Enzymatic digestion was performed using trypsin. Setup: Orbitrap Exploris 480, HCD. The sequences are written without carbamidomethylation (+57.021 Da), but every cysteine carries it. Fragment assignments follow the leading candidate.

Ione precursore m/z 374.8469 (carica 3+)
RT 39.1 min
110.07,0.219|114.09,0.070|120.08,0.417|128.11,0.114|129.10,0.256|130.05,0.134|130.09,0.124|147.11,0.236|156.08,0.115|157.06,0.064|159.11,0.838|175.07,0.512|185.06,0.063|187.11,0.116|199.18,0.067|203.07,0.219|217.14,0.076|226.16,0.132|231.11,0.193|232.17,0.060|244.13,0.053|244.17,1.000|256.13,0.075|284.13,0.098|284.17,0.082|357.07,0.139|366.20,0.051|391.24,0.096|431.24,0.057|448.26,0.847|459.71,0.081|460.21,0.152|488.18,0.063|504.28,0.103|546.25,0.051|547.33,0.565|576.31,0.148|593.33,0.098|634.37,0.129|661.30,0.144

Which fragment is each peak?
147.11 is y1, 284.17 is y2, 431.24 is y3, 661.30 is y5, 187.11 is b2, 129.10 is y1-H2O, 130.09 is y1-NH3, 459.71 is y7-H2O²⁺, 460.21 is y7-NH3²⁺, 159.11 is a2, 110.07 is H immonium, 120.08 is F immonium

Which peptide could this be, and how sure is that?
SVQFDDFHK
Estimated confidence: near certain, 98%

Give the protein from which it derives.
Major vault protein (mvp, Q6P3L0), residues 599 to 607.

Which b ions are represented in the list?
b2.